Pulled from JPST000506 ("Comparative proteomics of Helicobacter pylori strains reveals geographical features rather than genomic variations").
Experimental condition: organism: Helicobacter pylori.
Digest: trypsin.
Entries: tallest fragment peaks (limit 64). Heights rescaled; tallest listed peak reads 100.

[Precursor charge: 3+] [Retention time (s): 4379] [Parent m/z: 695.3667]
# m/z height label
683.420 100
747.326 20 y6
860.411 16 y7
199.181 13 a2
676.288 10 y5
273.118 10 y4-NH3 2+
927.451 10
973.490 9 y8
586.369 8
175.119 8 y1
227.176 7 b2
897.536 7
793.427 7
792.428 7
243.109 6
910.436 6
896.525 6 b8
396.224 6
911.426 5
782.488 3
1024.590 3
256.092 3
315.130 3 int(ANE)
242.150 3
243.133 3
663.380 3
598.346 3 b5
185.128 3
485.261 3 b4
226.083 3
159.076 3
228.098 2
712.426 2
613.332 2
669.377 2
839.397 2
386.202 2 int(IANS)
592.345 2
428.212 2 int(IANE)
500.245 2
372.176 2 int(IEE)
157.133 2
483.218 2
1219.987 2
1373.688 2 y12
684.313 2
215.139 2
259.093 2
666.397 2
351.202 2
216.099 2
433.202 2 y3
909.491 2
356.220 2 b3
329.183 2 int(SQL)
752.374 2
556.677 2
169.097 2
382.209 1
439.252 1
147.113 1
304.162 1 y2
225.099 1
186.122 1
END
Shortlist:
#1 LIEELIANSQLIANEEER [confident, 99%]
PTMs: none | Chemical formula: C89H150N24O33 | Mass error: -0.7 ppm | Share of listed intensity explained: 34% | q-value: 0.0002 | Measured neutral mass: 2083.078 Da | Residues whose order the peaks leave open: A7-N8, S9-Q10, N14-E15